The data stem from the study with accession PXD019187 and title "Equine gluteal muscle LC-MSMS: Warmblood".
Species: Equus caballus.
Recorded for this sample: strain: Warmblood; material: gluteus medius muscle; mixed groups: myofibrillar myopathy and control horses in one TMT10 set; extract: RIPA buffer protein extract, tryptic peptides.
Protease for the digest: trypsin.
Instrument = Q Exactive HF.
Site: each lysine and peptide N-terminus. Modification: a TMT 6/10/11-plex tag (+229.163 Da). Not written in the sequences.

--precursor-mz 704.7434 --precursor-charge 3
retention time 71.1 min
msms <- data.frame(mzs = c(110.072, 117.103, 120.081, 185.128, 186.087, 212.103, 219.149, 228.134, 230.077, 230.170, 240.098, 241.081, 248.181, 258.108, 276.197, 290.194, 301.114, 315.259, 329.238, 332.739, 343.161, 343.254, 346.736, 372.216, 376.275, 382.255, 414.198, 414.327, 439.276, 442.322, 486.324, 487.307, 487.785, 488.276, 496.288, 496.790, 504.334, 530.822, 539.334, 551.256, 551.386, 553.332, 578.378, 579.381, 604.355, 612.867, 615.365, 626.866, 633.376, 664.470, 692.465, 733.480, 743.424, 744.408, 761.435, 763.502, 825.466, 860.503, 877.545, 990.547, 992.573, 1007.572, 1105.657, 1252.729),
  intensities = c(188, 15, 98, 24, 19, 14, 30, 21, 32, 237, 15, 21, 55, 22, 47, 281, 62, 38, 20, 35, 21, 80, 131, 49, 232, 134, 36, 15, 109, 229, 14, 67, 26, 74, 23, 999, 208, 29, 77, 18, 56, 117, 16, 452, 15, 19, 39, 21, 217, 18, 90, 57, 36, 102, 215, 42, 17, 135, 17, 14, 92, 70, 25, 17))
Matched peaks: 110.072: Imm-H | 120.081: Imm-F | 185.128: int IA | 186.087: int AN | 228.134: int VQ | 230.077: int ND | 230.170: whole tag | 240.098: int QE-H2O | 258.108: int QE | 290.194: b3++ | 301.114: int AND | 315.259: a1 | 343.161: int NDL | 343.254: b1 | 346.736: b4++ | 372.216: y4-H2O++ | 376.275: y1 | 382.255: b5++ | 414.198: int IAND | 414.327: a2 | 439.276: b6++ | 442.322: b2 | 486.324: y2-H2O | 487.307: y2-NH3 | 487.785: b7-H2O++ | 488.276: b7-NH3++ | 496.790: b7++ | 504.334: y2 | 551.386: a3 | 553.332: b8++ | 579.381: b3 | 615.365: y3-H2O | 626.866: b9++ | 633.376: y3 | 664.470: a4 | 692.465: b4 | 743.424: y4-H2O | 744.408: y4-NH3 | 761.435: y4 | 763.502: b5 | 860.503: y5 | 877.545: b6 | 990.547: y6-NH3 | 992.573: b7 | 1007.572: y6 | 1105.657: b8 | 1252.729: b9
Suggested sequence: IVHIANDLFVQEQK (high, 99%)
Modified residues: only the fixed ones
Share of listed intensity explained: 91%
Cleavages seen: 13 of 13